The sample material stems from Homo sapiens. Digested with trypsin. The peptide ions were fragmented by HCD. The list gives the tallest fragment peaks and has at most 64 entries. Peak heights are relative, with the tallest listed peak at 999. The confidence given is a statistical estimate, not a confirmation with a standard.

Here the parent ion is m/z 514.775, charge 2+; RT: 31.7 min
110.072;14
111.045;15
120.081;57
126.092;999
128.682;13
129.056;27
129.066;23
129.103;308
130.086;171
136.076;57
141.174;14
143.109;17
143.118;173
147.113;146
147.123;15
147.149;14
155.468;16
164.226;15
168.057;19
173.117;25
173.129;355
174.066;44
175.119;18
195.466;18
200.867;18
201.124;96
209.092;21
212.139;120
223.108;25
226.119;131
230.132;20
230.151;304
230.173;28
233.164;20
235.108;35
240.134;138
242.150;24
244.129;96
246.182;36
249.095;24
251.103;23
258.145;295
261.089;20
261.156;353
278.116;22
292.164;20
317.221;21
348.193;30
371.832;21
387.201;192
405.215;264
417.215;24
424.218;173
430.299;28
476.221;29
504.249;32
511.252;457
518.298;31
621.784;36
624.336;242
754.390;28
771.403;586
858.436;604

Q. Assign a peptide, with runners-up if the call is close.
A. (+42.01)-KSFLSYNK, probability 0.98

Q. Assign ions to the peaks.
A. 147.113 -> y1, 261.156 -> y2, 424.218 -> y3, 511.252 -> y4, 624.336 -> y5, 771.403 -> y6, 858.436 -> y7, 258.145 -> b2, 405.215 -> b3, 518.298 -> b4, 129.103 -> y1-H2O, 130.086 -> y1-NH3, 244.129 -> y2-NH3, 240.134 -> b2-H2O, 387.201 -> b3-H2O, 143.118 -> a1, 230.151 -> a2, 173.129 -> int(LS-CO), 201.124 -> int(LS), 223.108 -> int(SY-CO), 235.108 -> int(SF), 251.103 -> int(SY), 278.116 -> int(YN), 348.193 -> int(SFL), 120.081 -> imm. F, 136.076 -> imm. Y

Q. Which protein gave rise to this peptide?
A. RUN and FYVE domain-containing protein 2 (RUFY2, Q8WXA3), residues 62 to 69.

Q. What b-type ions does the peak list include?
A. b2, b3 and b4.

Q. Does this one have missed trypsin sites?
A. Yes: after K1 (1 in all).